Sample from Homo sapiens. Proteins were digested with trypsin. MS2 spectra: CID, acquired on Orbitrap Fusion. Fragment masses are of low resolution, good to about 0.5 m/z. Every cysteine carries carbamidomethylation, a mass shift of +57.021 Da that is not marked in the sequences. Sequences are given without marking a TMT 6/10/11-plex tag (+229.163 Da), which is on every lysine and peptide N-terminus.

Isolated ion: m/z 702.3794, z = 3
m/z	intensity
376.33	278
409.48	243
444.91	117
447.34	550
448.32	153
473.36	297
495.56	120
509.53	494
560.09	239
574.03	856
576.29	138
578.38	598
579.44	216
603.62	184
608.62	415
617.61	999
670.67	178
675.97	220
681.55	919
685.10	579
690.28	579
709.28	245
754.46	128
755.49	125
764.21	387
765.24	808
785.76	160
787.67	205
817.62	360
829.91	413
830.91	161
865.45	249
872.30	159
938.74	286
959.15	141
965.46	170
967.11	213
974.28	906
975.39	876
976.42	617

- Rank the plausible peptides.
  TKEAEESYMMAK
How sure: high

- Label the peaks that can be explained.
  376.33: y1; 409.48: b3^2; 444.91: b4^2; 447.34: y2; 448.32: y2+i; 509.53: b5^2; 574.03: b6^2; 578.38: y3; 579.44: y3+i; 617.61: b7^2; 709.28: y10^2 or y4; 817.62: b3; 829.91: b10^2; 865.45: b11^2

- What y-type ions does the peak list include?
  y1, y2 and y3.

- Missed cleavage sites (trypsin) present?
  The peptide has 1, after K2.

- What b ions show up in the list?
  b3, b4, b5, b6, b7, b10 and b11.